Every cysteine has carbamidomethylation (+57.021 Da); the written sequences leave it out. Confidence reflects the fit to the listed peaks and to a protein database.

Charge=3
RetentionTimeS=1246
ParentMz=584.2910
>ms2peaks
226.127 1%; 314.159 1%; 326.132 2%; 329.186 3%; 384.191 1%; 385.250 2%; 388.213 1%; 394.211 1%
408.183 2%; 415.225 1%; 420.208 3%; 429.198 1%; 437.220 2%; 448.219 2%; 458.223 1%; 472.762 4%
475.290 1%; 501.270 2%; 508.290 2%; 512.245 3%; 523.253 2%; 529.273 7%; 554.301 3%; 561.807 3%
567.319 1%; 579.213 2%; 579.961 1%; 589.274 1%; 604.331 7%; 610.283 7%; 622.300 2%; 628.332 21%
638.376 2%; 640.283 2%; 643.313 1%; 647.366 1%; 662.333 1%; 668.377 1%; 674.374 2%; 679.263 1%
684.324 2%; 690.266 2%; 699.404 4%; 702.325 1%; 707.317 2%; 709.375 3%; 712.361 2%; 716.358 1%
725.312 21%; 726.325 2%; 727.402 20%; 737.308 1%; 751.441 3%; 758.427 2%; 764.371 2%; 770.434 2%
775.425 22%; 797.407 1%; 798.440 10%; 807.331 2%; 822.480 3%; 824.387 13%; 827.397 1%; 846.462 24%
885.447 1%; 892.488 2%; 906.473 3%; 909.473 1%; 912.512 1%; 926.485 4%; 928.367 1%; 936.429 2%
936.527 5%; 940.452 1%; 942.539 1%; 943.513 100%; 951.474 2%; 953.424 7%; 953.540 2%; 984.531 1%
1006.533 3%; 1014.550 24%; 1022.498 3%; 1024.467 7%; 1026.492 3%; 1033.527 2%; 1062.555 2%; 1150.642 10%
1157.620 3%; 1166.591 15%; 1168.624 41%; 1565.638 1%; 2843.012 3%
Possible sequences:
1. KADN[+0.9840]VVVAEVDADNYK [0.75]
2. anything else [0.25]
Neutral mass: 1749.851 Da
Annotation:
725.312 y6
628.332 b6
727.402 b7
824.387 y7
798.440 b8
953.424 y8
610.283 y5
1024.467 y9
699.404 a7
429.198 int DN[+0.9840]VV
909.473 b9-H2O

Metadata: Source organism: Phytophthora nicotianae. Sample conditions: material: zoospore flagella membrane fraction; time: zoospore stage; medium: V8 liquid medium, then 2% water agar for 7 days, zoospores released in water; extract: membrane-enriched (Mem-PER), SDS-PAGE gel band in-gel tryptic digest. Enzymatic digestion was performed using trypsin. Data were collected on timsTOF Pro.